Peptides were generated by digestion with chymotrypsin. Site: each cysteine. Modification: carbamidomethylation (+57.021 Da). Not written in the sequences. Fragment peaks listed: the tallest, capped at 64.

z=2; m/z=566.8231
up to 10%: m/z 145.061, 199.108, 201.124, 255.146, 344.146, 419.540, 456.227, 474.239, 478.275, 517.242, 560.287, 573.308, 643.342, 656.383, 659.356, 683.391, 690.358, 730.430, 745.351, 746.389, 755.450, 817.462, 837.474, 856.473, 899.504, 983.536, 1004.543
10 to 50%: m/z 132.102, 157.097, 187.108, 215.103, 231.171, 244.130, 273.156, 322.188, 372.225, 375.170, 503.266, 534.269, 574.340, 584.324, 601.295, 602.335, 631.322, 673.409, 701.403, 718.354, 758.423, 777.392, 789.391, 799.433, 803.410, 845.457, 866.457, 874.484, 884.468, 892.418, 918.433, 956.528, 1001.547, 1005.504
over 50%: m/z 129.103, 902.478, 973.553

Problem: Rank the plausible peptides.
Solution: KMDKVVGSGVL (prob. 99%)

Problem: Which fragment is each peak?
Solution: 132.10 (y1), 231.17 (y2), 1004.54 (y10), 375.17 (b3), 503.27 (b4), 602.34 (b5), 701.40 (b6), 758.42 (b7), 845.46 (b8), 902.48 (b9), 1001.55 (b10), 856.47 (y9-NH3), 584.32 (b5-H2O), 683.39 (b6-H2O), 884.47 (b9-H2O), 983.54 (b10-H2O), 574.34 (a5), 673.41 (a6), 730.43 (a7), 817.46 (a8), 874.48 (a9), 973.55 (a10), 244.13 (VGS internal), 474.24 (MDKV internal)